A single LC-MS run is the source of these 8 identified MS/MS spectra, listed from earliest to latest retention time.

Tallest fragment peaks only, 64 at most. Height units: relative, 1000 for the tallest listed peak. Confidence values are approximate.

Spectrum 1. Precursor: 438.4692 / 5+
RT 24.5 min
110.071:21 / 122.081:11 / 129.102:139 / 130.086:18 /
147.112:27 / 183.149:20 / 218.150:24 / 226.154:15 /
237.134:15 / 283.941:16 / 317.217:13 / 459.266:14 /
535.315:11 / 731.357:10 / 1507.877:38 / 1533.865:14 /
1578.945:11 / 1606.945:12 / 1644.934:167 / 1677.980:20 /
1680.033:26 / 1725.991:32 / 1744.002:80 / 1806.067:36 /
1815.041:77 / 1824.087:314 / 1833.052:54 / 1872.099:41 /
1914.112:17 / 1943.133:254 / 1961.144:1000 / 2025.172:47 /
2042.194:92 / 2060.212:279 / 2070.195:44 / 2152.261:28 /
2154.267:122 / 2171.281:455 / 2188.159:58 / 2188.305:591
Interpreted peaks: 147.112 [y1], 218.150 [y2], 317.217 [y3], 1680.033 [y16], 1824.087 [y18], 1961.144 [y19], 2060.212 [y20], 1744.002 [b17], 1872.099 [b18], 2042.194 [b20], 129.102 [y1-H2O], 130.086 [y1-NH3], 1806.067 [y18-H2O], 1943.133 [y19-H2O], 1725.991 [b17-H2O], 2025.172 [b20-NH3], 2188.305 [precursor], 226.154 [int(PK)], 237.134 [int(VH)], 110.071 [Imm-H]
Putative IDs:
#1 KVHGSLARAGKVRGQTPKVAK - 90%
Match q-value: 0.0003
Residues the ladder does not order: G4-S5, L6-P17

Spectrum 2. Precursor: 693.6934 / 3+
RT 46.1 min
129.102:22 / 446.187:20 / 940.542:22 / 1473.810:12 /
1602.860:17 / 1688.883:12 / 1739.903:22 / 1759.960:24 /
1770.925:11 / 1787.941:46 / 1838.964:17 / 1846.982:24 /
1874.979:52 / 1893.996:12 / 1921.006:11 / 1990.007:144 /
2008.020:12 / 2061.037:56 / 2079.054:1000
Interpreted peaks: 1473.810 [y13], 1602.860 [y14], 1739.903 [y15], 1838.964 [y16], 1688.883 [b14], 1787.941 [b15], 1874.979 [b16], 1990.007 [b17], 1770.925 [b15-NH3], 1759.960 [a15], 1846.982 [a16], 2079.054 [precursor]
Putative IDs:
#1 (-17.03)-QEVHEKLRGWLKSNVSDA - 90%
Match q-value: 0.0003
Source protein: Triosephosphate isomerase (TPI1, Q5E956)
Residues the ladder does not order: Q1-E2, K6-N14

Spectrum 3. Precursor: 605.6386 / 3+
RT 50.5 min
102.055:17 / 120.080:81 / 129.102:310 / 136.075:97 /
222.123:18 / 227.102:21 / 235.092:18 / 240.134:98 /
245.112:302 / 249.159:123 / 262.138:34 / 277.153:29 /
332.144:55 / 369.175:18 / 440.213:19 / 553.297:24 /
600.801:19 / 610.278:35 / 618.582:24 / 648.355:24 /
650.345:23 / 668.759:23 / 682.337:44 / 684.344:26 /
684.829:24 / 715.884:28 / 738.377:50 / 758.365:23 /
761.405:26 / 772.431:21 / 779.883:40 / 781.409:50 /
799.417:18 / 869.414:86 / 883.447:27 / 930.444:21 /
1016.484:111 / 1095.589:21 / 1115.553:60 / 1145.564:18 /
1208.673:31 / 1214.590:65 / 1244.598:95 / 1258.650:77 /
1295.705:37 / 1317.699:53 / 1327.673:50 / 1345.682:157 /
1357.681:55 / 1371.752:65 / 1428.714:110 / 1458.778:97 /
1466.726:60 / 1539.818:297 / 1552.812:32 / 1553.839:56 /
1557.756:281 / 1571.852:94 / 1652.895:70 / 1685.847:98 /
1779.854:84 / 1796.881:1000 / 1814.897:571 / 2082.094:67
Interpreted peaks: 262.138 [y2], 610.278 [y5], 738.377 [y6], 869.414 [y7], 1016.484 [y8], 1115.553 [y9], 1244.598 [y10], 1357.681 [y11], 1428.714 [y12], 1557.756 [y13], 1685.847 [y14], 799.417 [b7], 245.112 [y2-NH3], 240.134 [b2-H2O], 369.175 [b3-H2O], 440.213 [b4-H2O], 553.297 [b5-H2O], 277.153 [b5-H2O²⁺], 682.337 [b6-H2O], 781.409 [b7-H2O], 102.055 [a1], 1814.897 [precursor], 120.080 [Imm-F]
Putative IDs:
#1 EKEAIEVFMKNSFKD - 99%
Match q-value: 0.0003
Residues the ladder does not order: N11-F13, K14-D15
Probably mixed in: YINGRYYSKIIISPE (3+, m/z 605.99): 332.144 [y3], 930.444 [b7], 1145.564 [b9], 1258.650 [b10], 1539.818 [y13], 1571.852 [b13], 1652.895 [y14]

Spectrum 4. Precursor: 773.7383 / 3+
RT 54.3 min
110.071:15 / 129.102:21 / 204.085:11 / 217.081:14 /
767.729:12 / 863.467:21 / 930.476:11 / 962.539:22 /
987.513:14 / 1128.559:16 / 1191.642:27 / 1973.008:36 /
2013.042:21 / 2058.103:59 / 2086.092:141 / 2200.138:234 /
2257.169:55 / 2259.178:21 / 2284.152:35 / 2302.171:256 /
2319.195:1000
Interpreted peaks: 863.467 [y7], 962.539 [y8], 1191.642 [y10], 1128.559 [b10], 1973.008 [b17], 2086.092 [b18], 2200.138 [b19], 2058.103 [y18-NH3], 217.081 [a2], 767.729 [precursor-H2O³⁺], 2319.195 [precursor]
Putative IDs:
#1 DEETQRAKGITQVFRVNLNT - 90%
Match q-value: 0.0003
Residues the ladder does not order: D1-I10, T11-Q12, F14-N17

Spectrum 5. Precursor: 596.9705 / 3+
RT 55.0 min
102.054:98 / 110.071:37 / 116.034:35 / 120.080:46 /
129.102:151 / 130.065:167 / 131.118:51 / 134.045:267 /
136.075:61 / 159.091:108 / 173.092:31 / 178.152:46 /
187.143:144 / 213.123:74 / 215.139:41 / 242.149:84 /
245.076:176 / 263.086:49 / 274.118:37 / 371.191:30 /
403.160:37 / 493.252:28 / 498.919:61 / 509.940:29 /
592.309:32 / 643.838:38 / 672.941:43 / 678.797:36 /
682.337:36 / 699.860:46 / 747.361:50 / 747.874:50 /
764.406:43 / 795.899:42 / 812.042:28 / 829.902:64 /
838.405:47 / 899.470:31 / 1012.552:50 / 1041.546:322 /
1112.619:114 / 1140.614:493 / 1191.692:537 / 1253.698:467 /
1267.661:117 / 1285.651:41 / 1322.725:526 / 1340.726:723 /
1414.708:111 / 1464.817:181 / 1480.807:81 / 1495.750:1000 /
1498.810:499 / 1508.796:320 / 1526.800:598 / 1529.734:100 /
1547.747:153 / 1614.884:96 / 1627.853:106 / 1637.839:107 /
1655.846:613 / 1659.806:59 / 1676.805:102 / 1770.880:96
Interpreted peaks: 134.045 [y1], 263.086 [y2], 1547.747 [y12], 838.405 [y13²⁺], 242.149 [b2], 371.191 [b3], 1041.546 [b8], 1140.614 [b9], 1253.698 [b10], 1340.726 [b11], 1526.800 [b12], 1655.846 [b13], 116.034 [y1-H2O], 245.076 [y2-H2O], 1529.734 [y12-H2O], 1322.725 [b11-H2O], 1508.796 [b12-H2O], 1637.839 [b13-H2O], 1112.619 [a9], 1498.810 [a12], 1627.853 [a13], 187.143 [int(LT-CO)], 215.139 [int(LT)], 274.118 [int(SW)], 403.160 [int(SWE)], 102.054 [Imm-E], 110.071 [Imm-H], 136.075 [Imm-Y], 159.091 [Imm-W]
Putative IDs:
#1 LQEYLTRHVISWED - 99%
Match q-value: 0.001
Source protein: Serine/threonine-protein kinase receptor (TGFBR2, E1B702)
Residues the ladder does not order: Y4-H8

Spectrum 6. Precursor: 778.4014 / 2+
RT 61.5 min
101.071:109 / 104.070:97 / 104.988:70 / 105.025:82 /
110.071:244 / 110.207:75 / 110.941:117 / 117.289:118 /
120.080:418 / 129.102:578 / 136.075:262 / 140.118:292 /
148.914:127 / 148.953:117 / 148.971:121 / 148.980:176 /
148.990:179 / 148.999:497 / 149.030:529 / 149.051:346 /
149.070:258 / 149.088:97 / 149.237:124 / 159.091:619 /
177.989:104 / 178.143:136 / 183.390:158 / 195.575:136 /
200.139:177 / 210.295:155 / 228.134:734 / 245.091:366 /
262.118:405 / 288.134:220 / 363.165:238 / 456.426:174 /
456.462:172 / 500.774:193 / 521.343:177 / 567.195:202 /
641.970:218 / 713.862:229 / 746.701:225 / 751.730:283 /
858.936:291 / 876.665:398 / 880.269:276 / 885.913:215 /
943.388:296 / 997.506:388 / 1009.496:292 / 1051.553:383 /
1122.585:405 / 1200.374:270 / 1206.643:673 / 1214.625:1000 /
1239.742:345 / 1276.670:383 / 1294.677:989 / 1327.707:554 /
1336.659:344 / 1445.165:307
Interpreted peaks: 262.118 [y2], 363.165 [y3], 1051.553 [y9], 1214.625 [y10], 228.134 [b2], 1009.496 [b8], 1122.585 [b9], 1294.677 [b11], 1276.670 [b11-H2O], 200.139 [a2], 101.071 [Imm-Q], 120.080 [Imm-F], 136.075 [Imm-Y], 159.091 [Imm-W]
Putative IDs:
#1 LNNYTKFQIATWG - 99%
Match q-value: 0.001
Source protein: SC4MOL protein (MSMO1, A6H7G3)
Residues the ladder does not order: L1-N2, T5-Q8, W12-G13

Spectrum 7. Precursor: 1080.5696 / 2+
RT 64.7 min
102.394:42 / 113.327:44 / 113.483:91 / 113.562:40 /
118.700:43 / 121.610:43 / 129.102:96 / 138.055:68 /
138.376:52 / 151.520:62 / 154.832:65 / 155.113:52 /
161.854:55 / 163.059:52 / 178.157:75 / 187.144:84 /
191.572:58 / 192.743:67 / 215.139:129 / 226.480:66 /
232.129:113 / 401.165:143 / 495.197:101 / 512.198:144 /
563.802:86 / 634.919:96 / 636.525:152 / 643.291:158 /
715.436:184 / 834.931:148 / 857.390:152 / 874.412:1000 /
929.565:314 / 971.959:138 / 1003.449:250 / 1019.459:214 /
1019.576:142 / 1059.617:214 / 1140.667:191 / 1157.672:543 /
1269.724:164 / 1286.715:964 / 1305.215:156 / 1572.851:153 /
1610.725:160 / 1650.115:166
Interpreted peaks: 232.129 [y2], 874.412 [y8], 1003.449 [y9], 215.139 [b2], 715.436 [b7], 929.565 [b9], 1157.672 [b11], 1286.715 [b12], 857.390 [y8-NH3], 834.931 [b16-H2O²⁺], 187.144 [a2], 401.165 [int(PSDT)], 643.291 [int(PSDTIE)]
Putative IDs:
#1 TLTGKTITLEVEPSDTIENV - 90%
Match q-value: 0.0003
Residues the ladder does not order: T1-L2, T3-I7, T8-L9, E10-V11, P13-E18, N19-V20

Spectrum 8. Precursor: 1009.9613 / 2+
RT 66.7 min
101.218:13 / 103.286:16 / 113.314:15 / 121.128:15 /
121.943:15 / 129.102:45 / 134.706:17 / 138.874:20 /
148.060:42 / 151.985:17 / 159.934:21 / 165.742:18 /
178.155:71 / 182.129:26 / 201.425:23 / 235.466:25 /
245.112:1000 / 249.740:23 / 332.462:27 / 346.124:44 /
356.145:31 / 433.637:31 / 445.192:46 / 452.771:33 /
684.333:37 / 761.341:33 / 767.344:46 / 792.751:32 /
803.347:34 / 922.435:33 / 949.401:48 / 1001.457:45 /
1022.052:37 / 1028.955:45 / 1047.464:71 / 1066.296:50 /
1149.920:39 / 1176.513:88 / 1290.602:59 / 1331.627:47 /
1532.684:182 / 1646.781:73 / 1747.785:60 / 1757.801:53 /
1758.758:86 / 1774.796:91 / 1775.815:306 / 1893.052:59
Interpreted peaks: 148.060 [y1], 245.112 [y2], 346.124 [b3], 445.192 [b4], 1047.464 [b9], 1176.513 [b10], 1532.684 [b13], 1774.796 [b15], 356.145 [y3-H2O], 1001.457 [precursor-NH3²⁺]
Putative IDs:
#1 DTEVDMKEVELNELEPE - 90%
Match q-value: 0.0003
Source protein: SLC3A2 protein (SLC3A2, Q08DL0)
Residues the ladder does not order: D1-E3, D5-V9, L11-E13, L14-E15

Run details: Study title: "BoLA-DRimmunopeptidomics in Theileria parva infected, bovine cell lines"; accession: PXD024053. Derived from Bos taurus. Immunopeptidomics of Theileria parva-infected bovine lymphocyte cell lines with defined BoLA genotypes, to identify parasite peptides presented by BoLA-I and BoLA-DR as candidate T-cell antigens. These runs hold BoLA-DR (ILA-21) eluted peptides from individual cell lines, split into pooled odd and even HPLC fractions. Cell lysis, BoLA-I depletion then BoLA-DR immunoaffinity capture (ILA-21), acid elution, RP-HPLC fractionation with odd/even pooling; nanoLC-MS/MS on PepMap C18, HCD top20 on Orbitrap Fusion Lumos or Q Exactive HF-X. Measurement was carried out with no protease digestion.